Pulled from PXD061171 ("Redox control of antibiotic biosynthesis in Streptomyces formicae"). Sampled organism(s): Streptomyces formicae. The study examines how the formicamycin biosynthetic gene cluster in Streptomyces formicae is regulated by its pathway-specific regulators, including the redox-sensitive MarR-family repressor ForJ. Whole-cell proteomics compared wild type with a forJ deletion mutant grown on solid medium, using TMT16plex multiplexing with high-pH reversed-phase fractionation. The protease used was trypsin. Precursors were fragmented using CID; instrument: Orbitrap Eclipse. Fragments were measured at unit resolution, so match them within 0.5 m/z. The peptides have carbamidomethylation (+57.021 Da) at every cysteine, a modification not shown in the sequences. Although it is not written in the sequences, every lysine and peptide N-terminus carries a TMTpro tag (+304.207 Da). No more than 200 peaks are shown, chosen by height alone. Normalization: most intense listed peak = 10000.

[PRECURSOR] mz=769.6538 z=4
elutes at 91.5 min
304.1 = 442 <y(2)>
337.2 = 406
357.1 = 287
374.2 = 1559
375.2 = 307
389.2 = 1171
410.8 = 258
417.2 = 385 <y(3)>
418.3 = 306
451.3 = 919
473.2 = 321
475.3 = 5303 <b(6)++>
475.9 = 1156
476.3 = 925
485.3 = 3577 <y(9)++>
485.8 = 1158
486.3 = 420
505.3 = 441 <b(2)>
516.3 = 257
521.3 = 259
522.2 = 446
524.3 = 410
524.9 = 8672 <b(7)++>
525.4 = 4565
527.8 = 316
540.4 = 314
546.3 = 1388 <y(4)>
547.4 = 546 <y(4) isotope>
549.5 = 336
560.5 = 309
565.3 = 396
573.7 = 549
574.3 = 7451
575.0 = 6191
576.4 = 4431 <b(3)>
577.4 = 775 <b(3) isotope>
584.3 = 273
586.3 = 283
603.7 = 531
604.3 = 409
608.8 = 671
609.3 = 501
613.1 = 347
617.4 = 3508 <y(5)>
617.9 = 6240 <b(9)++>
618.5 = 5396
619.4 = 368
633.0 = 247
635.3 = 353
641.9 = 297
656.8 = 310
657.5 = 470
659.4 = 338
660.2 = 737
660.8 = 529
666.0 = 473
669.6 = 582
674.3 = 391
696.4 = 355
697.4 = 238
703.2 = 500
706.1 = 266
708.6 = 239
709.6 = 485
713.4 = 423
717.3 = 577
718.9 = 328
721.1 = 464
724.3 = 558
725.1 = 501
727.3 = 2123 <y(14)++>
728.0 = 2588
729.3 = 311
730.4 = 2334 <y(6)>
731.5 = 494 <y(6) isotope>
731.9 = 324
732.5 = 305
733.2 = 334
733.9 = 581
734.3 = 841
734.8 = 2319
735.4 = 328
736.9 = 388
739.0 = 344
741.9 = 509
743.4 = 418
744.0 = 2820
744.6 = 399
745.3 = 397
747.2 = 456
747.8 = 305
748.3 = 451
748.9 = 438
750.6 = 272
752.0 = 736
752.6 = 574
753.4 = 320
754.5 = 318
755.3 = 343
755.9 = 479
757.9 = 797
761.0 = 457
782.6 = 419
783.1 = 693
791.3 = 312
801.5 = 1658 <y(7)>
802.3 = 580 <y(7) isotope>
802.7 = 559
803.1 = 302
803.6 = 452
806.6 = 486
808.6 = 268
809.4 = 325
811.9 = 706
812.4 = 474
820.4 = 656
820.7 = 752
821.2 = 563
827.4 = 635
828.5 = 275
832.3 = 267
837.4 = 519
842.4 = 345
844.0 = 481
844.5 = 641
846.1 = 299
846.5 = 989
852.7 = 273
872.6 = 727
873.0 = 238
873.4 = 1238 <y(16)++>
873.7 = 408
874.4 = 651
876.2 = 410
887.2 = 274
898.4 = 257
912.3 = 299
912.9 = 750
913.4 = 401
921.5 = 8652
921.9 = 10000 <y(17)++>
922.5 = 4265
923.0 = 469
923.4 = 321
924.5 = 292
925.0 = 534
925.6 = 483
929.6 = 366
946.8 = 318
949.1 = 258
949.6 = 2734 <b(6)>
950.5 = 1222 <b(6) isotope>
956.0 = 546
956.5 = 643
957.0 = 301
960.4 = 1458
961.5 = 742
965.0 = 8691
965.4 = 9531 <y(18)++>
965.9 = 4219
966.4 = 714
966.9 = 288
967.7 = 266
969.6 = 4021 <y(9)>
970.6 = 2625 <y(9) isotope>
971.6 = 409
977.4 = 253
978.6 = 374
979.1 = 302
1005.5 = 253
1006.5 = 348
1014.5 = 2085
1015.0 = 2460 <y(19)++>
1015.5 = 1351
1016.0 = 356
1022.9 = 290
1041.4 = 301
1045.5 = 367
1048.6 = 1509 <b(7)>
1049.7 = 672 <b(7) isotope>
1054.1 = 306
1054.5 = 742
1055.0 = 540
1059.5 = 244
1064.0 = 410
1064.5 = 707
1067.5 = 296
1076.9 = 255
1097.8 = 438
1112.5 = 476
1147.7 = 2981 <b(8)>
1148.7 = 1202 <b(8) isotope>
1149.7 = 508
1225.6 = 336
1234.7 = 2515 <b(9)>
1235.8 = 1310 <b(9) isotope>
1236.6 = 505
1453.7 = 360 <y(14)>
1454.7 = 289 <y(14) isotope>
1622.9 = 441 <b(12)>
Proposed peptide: TVAPFEVVSPYQPSGDQPAAIAELER
Probability correct: 0.99
Molecular formula: C132[13C]7H216N32[15N]2O44 | Calculated mass: 3074.5885 Da | Explained intensity: 40% | Backbone bonds with an ion: 15 of 25 | Species: Streptomyces formicae | Order not shown by the fragments: T1-V2, P4-E6, Y11-Q12, P13-Q17, P18-A19, E25-R26